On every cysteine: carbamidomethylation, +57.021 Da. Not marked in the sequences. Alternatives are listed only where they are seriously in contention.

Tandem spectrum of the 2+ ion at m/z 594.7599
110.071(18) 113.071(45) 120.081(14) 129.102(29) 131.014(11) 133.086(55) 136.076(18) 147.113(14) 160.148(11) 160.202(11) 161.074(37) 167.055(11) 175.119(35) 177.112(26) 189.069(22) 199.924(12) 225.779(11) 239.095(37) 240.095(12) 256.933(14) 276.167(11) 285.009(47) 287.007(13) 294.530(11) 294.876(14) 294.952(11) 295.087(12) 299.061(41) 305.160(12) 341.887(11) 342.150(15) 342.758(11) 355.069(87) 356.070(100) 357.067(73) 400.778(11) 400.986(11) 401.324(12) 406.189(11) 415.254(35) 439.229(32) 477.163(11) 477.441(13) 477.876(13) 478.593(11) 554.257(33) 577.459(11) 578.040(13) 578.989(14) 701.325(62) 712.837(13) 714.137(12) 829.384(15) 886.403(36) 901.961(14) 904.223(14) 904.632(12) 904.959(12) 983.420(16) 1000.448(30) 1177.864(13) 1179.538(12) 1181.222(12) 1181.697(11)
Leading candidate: GMNGQFDYTR
Estimated probability: 0.99
Other candidates: none
PTMs: none; Molecular formula: C50H73N15O17S; Mass error: +1.9 ppm; Intensity explained: 26%; Bond coverage: 8 of 9; Source protein: Cystathionine beta-lyase (A0A0F7SJU0); Protein's organism: Phaffia rhodozyma; Neutral mass: 1187.505 Da; Order not shown by the fragments: G1-M2
Matched peaks:
120.08  imm F
136.08  imm Y
161.07  a(2)+
175.12  y(1)+
189.07  b(2)+
276.17  y(2)+
406.19  y(6)-H2O++
439.23  y(3)+
554.26  y(4)+
701.33  y(5)+
829.38  y(6)+
886.40  y(7)+
983.42  y(8)-NH3+
1000.45  y(8)+

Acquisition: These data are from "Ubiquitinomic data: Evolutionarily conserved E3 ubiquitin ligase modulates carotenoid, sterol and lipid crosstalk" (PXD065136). Sample organism: Phaffia rhodozyma. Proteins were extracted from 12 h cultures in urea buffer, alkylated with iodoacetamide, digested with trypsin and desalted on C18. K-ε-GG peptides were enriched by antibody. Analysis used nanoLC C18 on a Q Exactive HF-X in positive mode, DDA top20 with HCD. Recorded for this sample: strain: CBS 6938; material: cells; time: 12 h culture; extract: K-ε-GG ubiquitin remnant peptide enrichment. The enzyme used for digestion was trypsin. Mass spectrometer Q Exactive HF-X, fragmentation HCD.